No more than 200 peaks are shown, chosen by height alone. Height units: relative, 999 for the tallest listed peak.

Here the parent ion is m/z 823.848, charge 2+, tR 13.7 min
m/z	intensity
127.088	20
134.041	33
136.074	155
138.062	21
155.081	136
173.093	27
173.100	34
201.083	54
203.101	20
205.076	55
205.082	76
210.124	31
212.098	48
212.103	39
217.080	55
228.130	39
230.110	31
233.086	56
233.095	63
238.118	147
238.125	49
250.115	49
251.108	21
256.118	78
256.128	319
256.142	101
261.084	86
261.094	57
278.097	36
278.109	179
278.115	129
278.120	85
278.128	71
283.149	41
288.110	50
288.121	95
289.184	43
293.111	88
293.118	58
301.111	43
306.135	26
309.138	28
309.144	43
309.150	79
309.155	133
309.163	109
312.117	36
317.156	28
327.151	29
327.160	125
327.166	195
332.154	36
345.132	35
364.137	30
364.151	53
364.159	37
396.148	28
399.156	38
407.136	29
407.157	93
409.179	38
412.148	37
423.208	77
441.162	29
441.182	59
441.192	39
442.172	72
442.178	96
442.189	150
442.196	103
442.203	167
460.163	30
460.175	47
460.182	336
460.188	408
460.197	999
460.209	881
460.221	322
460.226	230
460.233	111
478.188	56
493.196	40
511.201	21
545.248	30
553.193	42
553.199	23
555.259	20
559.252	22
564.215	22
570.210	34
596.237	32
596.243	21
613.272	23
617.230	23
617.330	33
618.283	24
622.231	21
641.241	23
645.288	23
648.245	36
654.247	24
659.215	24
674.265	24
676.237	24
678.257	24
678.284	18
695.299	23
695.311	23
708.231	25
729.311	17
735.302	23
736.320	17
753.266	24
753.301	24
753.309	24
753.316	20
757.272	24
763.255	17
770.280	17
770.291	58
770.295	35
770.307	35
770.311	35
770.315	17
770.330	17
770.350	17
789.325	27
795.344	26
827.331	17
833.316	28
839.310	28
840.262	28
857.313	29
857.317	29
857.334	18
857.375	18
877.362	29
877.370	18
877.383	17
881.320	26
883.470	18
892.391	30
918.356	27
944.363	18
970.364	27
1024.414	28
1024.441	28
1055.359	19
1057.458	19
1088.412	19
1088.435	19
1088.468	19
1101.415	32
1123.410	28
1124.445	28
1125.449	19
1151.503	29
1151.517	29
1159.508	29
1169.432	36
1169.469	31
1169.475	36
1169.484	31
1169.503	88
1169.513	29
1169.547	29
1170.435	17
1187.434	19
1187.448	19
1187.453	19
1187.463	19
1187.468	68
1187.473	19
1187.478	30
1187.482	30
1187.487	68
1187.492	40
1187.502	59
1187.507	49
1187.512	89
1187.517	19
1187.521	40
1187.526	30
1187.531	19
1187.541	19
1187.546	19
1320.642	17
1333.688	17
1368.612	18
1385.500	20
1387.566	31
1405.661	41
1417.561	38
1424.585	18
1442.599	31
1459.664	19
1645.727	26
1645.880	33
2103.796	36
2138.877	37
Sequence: YNYEAESSSGVPGTAD [90%]
Modified residues: none; Explained intensity: 27%; Cleavages seen: 12 of 15; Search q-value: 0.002; From protein: Apolipoprotein B-100 (APOB, P04114); Protein's organism: Homo sapiens; Precursor neutral mass: 1645.681 Da
Ion assignments: {"134.041": "y(1)", "205.082": "y(2)", "306.135": "y(3)", "460.209": "y(5)", "559.252": "y(6)", "877.383": "y(10)", "278.115": "b(2)", "441.182": "b(3)", "570.210": "b(4)", "641.241": "b(5)", "770.295": "b(6)", "857.334": "b(7)", "944.363": "b(8)", "1088.412": "b(10)", "1187.487": "b(11)", "1442.599": "b(14)", "288.121": "y(3)-H2O", "345.132": "y(4)-H2O", "442.196": "y(5)-H2O", "261.084": "b(2)-NH3", "553.193": "b(4)-NH3", "753.266": "b(6)-NH3", "839.310": "b(7)-H2O", "1169.475": "b(11)-H2O", "1424.585": "b(14)-H2O", "250.115": "a(2)", "212.103": "int(GTA-H2O)", "230.110": "int(GTA)", "238.118": "int(PGT-H2O)", "256.128": "int(PGT)", "327.166": "int(PGTA)", "364.151": "int(YEA)", "407.157": "int(NYE)", "478.188": "int(NYEA)", "493.196": "int(YEAE)", "136.074": "imm(Y)"}

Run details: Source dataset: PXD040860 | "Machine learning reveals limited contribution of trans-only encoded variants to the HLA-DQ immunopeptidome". The origin of the sample is Homo sapiens. Experimental condition: run type: fraction series; strain: IHW09052; material: HLA-homozygous B lymphoblastoid cells; medium: RPMI with 15% fetal bovine serum and sodium pyruvate; extract: HLA-DQ-bound peptides (SPVL3 antibody affinity eluate); fraction: RP-HPLC fraction 18. These peptides were analyzed without prior protease digestion. Instrument of acquisition: TripleTOF 5600.